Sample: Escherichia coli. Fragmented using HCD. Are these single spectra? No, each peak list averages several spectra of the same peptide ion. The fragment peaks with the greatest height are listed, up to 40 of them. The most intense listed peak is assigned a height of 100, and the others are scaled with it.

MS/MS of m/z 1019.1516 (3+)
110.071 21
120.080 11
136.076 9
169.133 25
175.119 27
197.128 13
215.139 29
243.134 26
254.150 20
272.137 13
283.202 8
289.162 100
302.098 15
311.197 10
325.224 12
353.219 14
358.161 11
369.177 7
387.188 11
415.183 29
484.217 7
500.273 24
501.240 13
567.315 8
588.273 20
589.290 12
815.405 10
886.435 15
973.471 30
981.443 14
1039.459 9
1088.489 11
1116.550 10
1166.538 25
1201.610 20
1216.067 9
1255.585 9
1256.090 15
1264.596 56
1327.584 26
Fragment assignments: 175.119: y1; 289.162: y2; 501.240: y4; 588.273: y5; 815.405: y7; 886.435: y8; 973.471: y9; 1327.584: y12; 981.443: y18++; 1088.489: y20++; 1166.538: y22++; 1216.067: y23++; 1264.596: y24++; 243.134: b2; 358.161: b3; 415.183: b4; 272.137: y2-NH3; 484.217: y4-NH3; 1255.585: y24-H2O++; 1256.090: y24-NH3++; 215.139: a2; 387.188: a4; 169.133: internal PV-CO; 197.128: internal PV; 254.150: internal PVG; 302.098: internal EDG; 353.219: internal PVGV; 567.315: internal PVGVVD; 110.071: imm(H)
Ranking:
* LEDGLPVGVVDVVEGLDGC[+57.0215]HSANISPDNR and a sodium ion in place of a proton (+21.982 Da), position not fixed by the fragments (very strong, 99%)
From protein: 6-phosphogluconolactonase (pgl, P52697); Protein positions: 111-139